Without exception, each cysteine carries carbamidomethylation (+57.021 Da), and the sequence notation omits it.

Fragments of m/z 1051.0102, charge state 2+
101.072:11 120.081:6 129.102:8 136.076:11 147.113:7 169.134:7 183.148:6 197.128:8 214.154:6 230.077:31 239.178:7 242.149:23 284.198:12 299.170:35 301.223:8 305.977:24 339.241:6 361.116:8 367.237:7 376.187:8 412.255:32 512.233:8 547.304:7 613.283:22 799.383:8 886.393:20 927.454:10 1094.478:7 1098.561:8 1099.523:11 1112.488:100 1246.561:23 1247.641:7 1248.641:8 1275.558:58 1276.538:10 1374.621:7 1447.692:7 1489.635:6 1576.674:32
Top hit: IGIQISDVYPESWTDSYK 0.99
Elemental formula: C96H141N21O32
Theoretical neutral mass: 2100.0052 Da
Matched intensity: 64%
From protein: Bifunctional carbon monoxide dehydrogenase/acetyl-CoA synthase, subunit delta (CD630_07250, Q189S1)
Position in protein: 49-66
Taxon: Clostridioides difficile
Neutral mass: 2100.006 Da
Residues the ladder does not order: I1-I3, P10-E11, S12-W13, D15-Y17
Peak labels: 147.11 y1, 512.23 y4, 613.28 y5, 886.39 y7, 1112.49 y9, 1275.56 y10, 1374.62 y11, 1489.64 y12, 1576.67 y13, 284.20 b3, 412.26 b4, 129.10 y1-H2O, 1094.48 y9-H2O, 214.15 internal IQ-CO, 242.15 internal IQ, 299.17 internal GIQ, 101.07 imm Q, 136.08 imm Y

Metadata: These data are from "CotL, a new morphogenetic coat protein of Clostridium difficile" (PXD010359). The sample was sourced from Clostridioides difficile 630. Recorded for this sample: strain: 630; material: spores; extract: total spore proteins, urea 8 M. Protein cleavage by trypsin. Mass spectrometer: Q Exactive HF. Fragmentation method: HCD.